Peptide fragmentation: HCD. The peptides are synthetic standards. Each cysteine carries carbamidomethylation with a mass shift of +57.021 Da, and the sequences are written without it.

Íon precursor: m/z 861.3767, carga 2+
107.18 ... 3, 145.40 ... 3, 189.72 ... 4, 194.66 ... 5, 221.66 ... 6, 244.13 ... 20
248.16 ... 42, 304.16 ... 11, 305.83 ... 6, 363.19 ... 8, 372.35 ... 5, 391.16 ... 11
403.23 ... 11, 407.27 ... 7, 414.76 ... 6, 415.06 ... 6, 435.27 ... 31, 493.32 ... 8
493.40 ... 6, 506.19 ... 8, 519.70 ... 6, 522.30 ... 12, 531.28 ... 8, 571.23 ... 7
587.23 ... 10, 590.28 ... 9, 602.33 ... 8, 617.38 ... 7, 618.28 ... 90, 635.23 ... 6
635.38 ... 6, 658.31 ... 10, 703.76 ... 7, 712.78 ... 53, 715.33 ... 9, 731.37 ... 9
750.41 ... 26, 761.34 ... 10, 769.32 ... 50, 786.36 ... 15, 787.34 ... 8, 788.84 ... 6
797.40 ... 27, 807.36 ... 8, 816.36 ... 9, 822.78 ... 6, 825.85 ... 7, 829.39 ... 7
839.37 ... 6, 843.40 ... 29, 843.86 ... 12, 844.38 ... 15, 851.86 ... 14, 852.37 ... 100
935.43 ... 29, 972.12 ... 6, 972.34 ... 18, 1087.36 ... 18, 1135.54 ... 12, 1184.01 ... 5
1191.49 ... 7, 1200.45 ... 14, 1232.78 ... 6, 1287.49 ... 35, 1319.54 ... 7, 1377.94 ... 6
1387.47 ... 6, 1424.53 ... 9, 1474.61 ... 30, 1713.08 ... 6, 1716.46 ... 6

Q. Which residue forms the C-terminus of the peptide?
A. That is lysine (K).

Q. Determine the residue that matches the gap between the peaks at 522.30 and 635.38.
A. The residue matching the gap of 113.08 is leucine or isoleucine (L/I), residue mass 113.08.

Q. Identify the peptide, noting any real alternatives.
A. AILHSIDCCSSDDTK (high)

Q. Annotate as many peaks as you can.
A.
m/z 852.37: parent-H2O^2
m/z 712.78: y12^2
m/z 769.32: y13^2
m/z 248.16: y2
m/z 1287.49: y11
m/z 435.27: b4
m/z 1474.61: b13
m/z 750.41: b7
m/z 972.34: y8
m/z 1087.36: y9
m/z 1200.45: y10
m/z 522.30: b5
m/z 1424.53: y12
m/z 363.19: y3
m/z 703.76: y12-H2O^2
m/z 617.38: b6-H2O
m/z 407.27: a4
m/z 825.85: y14^2
m/z 635.23: y11-H2O^2
m/z 635.38: b6